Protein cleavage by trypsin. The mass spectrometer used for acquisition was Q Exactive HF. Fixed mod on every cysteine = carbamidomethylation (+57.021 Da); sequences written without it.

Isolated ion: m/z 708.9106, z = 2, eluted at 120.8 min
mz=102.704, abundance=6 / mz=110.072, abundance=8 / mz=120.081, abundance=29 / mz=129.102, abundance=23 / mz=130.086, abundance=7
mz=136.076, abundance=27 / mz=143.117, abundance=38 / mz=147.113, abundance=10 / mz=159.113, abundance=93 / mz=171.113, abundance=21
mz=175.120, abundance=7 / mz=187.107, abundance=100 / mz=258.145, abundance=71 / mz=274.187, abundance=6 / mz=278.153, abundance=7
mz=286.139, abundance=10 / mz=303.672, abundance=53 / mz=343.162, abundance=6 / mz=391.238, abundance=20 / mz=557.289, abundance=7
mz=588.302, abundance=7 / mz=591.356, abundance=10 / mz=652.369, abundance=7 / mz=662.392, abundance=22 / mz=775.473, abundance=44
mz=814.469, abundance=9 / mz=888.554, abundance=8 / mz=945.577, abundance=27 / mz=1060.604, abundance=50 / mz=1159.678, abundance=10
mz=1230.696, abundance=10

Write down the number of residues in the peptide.
A total of 14 residues.

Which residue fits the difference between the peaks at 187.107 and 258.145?
Here the gap is 71.038, a match for alanine (A) with its residue mass of 71.037.

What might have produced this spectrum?
SVAVN(deam)GIIASILMK (0.99)

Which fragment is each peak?
y1-H2O (129.102), y1-NH3 (130.086), internal-VA-CO (143.117), y1 (147.113), a2 (159.113), internal-VA (171.113), b2 (187.107), b3 (258.145), y2 (278.153), internal-AVN(deam) (286.139), internal-AVN(deam)G (343.162), y3 (391.238), y5 (591.356), y6 (662.392), y7 (775.473), y8 (888.554), y9 (945.577), y10 (1060.604), y11 (1159.678), y12 (1230.696)

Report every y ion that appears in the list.
y1, y2, y3, y5, y6, y7, y8, y9, y10, y11 and y12.

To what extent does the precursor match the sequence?
Calc. m/z 708.9102, error +0.6 ppm.

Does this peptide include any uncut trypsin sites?
Count: 0.